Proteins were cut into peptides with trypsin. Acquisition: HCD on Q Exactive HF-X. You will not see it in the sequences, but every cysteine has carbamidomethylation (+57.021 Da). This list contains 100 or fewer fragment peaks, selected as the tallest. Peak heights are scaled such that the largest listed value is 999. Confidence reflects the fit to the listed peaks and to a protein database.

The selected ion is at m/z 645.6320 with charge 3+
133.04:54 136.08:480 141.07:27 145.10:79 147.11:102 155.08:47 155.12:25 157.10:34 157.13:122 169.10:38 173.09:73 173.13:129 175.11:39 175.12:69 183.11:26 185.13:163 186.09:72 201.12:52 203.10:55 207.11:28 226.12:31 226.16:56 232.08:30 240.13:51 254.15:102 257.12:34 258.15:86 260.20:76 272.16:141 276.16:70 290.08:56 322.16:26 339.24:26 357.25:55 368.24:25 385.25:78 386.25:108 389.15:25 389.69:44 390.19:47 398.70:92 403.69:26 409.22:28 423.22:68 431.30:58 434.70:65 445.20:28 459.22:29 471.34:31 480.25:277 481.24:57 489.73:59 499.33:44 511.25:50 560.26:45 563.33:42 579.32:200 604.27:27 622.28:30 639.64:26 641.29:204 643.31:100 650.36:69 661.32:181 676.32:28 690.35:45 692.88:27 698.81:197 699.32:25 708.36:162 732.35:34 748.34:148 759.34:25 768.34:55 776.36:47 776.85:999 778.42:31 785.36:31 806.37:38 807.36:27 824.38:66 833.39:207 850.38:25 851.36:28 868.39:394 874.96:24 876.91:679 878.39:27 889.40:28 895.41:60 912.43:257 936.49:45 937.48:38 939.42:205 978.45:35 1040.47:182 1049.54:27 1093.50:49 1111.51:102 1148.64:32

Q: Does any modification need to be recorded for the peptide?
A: No, nothing to report.

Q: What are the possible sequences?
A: TTKDNTYATACEVGFEK (99%)

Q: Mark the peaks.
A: y1 (147.11), y2 (276.16), y3 (423.22), y4 (480.25), y5 (579.32), y6 (708.36), y7 (868.39), y7++ (434.70), y8 (939.42), y9 (1040.47), y10 (1111.51), b2 (203.10), b6 (661.32), b7 (824.38), b8 (895.41), y2-H2O (258.15), y6-H2O (690.35), y7-H2O (850.38), y7-NH3 (851.36), y10-H2O (1093.50), b3-H2O++ (157.10), b6-H2O (643.31), b6-H2O++ (322.16), b7-H2O (806.37), b7-NH3 (807.36), b7-H2O++ (403.69), b8-NH3 (878.39), b9-H2O (978.45), b9-H2O++ (489.73), a2 (175.11), CEV internal (389.15), TKDN internal (459.22), imm(C(cam)) (133.04), imm(Y) (136.08)
Probable co-eluting peptide: ANAYEHVVLGTQSYKPR, charge 3, m/z 645.00; its peaks: b2 (186.09), b3 (257.12), y4 (563.33), y5 (650.36), y6 (778.42), b7 (785.36), y8 (936.49)